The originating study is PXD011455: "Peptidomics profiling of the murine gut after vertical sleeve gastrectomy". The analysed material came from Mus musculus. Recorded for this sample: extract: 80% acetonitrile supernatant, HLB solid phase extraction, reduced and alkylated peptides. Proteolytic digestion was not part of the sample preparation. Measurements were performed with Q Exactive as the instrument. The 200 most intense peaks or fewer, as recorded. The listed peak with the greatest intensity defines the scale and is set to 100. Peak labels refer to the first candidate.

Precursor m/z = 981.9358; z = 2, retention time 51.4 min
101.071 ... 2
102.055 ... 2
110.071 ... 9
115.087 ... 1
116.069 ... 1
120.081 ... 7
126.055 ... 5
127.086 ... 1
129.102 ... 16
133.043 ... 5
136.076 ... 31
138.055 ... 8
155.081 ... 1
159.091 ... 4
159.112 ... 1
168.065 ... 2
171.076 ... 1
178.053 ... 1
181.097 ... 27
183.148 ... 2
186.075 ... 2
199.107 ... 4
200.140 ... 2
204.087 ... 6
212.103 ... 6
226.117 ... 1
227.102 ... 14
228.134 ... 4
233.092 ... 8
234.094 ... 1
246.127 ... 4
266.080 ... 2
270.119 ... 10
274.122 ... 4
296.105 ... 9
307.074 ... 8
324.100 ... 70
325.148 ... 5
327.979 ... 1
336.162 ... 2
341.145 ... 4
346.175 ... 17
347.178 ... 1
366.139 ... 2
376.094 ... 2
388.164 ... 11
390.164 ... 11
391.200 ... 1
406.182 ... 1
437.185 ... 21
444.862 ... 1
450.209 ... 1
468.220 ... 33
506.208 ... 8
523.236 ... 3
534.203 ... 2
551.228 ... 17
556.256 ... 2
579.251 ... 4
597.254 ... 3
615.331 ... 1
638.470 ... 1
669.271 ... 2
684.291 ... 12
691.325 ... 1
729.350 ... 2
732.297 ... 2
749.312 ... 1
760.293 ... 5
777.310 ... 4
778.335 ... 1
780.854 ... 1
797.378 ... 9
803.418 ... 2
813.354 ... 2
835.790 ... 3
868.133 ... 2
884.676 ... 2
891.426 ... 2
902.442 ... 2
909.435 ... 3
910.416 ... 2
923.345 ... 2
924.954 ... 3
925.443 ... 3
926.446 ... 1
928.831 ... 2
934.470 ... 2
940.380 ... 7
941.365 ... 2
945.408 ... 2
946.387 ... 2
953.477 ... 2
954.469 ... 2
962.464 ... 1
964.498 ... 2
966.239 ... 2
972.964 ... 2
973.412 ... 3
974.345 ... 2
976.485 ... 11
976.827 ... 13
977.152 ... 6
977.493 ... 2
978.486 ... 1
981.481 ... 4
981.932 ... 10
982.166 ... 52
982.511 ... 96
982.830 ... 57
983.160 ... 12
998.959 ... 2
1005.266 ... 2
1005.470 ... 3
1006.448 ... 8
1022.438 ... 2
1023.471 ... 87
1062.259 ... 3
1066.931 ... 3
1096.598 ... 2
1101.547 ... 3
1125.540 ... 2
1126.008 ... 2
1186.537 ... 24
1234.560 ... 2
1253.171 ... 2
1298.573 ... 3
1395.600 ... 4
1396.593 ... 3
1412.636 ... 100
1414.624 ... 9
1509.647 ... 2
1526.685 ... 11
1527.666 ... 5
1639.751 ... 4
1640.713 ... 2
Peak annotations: [(270.119, "y2 +HN"), (468.220, "y4 +PT"), (597.254, "y5 +E"), (684.291, "y6 +S"), (797.378, "y7 +L"), (1023.471, "y9 +PE"), (1186.537, "y10 +Y"), (1412.636, "y12 +PE"), (1526.685, "y13 +N"), (1639.751, "y14 +L"), (324.100, "b2 +YC[Carbamidomethyl]"), (437.185, "b3 +L"), (551.228, "b4 +N"), (940.380, "b7 +PEY"), (450.209, "y4-H2O"), (579.251, "y5-H2O"), (1005.470, "y9-H2O"), (1006.448, "y9-NH3"), (1395.600, "y12-NH3"), (1509.647, "y13-NH3"), (534.203, "b4-NH3"), (760.293, "b6-NH3"), (296.105, "a2"), (523.236, "a4"), (973.412, "parent-NH3^2"), (981.932, "parent^2"), (181.097, "internal PT-H2O"), (199.107, "internal PT"), (200.140, "internal LN-CO"), (212.103, "internal NP"), (227.102, "internal PE"), (228.134, "internal LN"), (246.127, "internal C[Carbamidomethyl]L-CO"), (274.122, "internal C[Carbamidomethyl]L"), (341.145, "internal NPE"), (388.164, "internal C[Carbamidomethyl]LN"), (390.164, "internal PEY"), (556.256, "internal PELSE"), (102.055, "imm(E)"), (110.071, "imm(H)"), (133.043, "imm(C(cam))"), (136.076, "imm(Y)"), (1396.593, "y12-NH3 13C")]
Possible peptides:
* YC[Carbamidomethyl]LNPEYPELSEPTHN: probable
Theoretical neutral mass: 1961.8465 Da
Error: +5.3 ppm
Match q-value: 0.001
Taxon: Mus musculus
Observed mass: 1961.857 Da